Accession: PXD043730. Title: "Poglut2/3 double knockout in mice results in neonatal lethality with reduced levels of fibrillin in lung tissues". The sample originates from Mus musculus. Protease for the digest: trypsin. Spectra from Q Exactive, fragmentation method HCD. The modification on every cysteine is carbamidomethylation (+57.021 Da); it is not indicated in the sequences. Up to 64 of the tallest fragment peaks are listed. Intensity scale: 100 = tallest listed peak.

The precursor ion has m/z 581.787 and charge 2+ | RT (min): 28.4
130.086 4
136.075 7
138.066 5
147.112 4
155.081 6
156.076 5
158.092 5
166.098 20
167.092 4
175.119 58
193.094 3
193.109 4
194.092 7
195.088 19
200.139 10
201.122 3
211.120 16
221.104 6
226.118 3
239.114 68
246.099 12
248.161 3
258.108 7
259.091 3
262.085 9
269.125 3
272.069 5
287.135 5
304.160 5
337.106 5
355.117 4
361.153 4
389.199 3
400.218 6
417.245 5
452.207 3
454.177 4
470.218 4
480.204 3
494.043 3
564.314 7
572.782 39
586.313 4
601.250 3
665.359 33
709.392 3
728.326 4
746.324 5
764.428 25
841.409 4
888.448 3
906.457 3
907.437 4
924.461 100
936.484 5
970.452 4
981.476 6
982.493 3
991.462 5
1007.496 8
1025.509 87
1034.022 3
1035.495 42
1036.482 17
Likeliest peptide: HTCVTFLER
Probability: 99%
Formula: C50H79N15O15S
Intensity explained: 67%
Bond coverage: 8 of 8
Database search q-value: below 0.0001
From protein: Bone morphogenetic protein 1 (Bmp1, P98063)
Assignments:
  924.461 y7
  1025.509 y8
  239.114 b2
  175.119 y1
  572.782 precursor-H2O^2+
  665.359 y5
  764.428 y6
  211.120 a2
  262.085 internal TC
  1007.496 y8-H2O
  564.314 y4
  400.218 y3-NH3
  221.104 b2-H2O
  304.160 y2
  158.092 y1-NH3
  746.324 b6
  287.135 y2-NH3
  417.245 y3
  907.437 y7-NH3
  728.326 b6-H2O
  361.153 internal TCV
  970.452 b8-H2O
  841.409 b7-H2O
  201.122 internal VT
  480.204 b4-H2O
  906.457 y7-H2O